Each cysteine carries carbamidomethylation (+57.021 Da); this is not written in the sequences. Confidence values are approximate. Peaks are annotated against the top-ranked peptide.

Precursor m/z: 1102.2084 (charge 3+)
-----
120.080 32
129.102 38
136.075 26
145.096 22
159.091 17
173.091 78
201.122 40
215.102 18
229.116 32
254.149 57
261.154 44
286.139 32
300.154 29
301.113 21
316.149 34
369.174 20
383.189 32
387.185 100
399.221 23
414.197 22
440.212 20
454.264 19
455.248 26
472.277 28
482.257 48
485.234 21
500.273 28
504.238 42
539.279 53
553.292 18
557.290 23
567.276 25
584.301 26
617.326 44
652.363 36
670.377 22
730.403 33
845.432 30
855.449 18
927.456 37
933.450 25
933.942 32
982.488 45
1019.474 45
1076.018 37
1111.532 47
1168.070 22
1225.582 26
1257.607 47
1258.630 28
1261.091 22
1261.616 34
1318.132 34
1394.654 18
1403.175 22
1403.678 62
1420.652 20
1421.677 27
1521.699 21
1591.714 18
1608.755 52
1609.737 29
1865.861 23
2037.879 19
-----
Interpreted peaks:
261.154,y2 +NK
504.238,y4 +NE
617.326,y5 +L
730.403,y6 +I
845.432,y7 +D
982.488,y8 +H
1257.607,y10 +FQ
1608.755,y13 +STY
933.450,y16^2 +GTV
1019.474,y18^2 +GD
1076.018,y19^2 +L
1111.532,y20^2 +A
1168.070,y21^2 +I
1225.582,y22^2 +D
1261.091,y23^2 +A
1318.132,y24^2 +N
1403.175,y26^2 +GL
173.091,b2 +AT
387.185,b4 +VD
500.273,b5 +L
557.290,b6 +G
670.377,b7 +L
855.449,b9 +NA
129.102,y1-H2O
300.154,y5-H2O^2
1591.714,y13-NH3
1394.654,y26-NH3^2
254.149,b3-H2O
369.174,b4-H2O
482.257,b5-H2O
539.279,b6-H2O
652.363,b7-H2O
145.096,a2
472.277,a5
201.122,int TV
215.102,int VD
229.116,int DL
286.139,int DLG
301.113,int NAD
316.149,int TVD
399.221,int DLGL
414.197,int LNAD
120.080,imm F
136.075,imm Y
1403.678,y26^2 isotope
First choice: ATVDLGLNADIALGDGTVSTYFQHDILNENK, 90%
Mods: none | Molecular formula: C144H226N38O51 | From protein: Outer membrane protein OmpV (ompV, P06111) | Position in protein: 117-147 | Organism: Vibrio cholerae | Order not fixed by the main ion series: A1-T2, V3-D4, G14-D15, G16-V18, S19-Y21, F22-Q23, N28-E29, N30-K31

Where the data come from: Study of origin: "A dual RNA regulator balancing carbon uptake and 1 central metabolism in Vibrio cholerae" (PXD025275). The sample is from Vibrio cholerae O1 biovar El Tor str. N16961. Sample details: material: cell lysate immunoprecipitate; genotype: wild type with empty vector control; treatment: anti-FLAG pull-down; medium: LB; time: mid-log phase. Enzymatic digestion was performed using trypsin. Instrument = Q Exactive Plus; fragmentation = HCD.